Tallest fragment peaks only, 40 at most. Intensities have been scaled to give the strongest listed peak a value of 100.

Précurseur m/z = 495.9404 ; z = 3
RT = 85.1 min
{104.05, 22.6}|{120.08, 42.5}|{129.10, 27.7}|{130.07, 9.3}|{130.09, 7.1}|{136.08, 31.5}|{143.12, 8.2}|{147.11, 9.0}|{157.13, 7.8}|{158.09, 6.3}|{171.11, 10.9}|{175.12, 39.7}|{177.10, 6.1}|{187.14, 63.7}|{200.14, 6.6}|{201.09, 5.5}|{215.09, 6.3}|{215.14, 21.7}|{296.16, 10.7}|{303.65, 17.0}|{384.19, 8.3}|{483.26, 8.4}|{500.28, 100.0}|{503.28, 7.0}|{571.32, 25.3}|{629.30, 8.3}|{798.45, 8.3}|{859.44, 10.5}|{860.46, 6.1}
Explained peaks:
immonium F: 120.08
int(IG-CO): 143.12
y_1-NH3: 158.09
int(IG): 171.11
y_1: 175.12
a_2: 187.14
b_2: 215.14
int(PTAN): 384.19
y_4-NH3: 483.26
y_4: 500.28
y_5: 571.32
y_7: 798.45
Suggested sequence: TIGFPTANLAPLDR (prob. 0.90)
Share of listed intensity explained: 63% | Bond coverage: 5 of 13 | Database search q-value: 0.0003

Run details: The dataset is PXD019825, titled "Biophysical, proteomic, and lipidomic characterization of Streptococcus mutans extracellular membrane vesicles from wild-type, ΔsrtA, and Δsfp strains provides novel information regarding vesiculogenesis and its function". Biological source: Streptococcus mutans serotype C. Experimental condition: material: cytoplasmic membrane; medium: Terleckyj defined medium; genotype: srtA deletion. Protease used: trypsin. Data were collected on Q Exactive HF.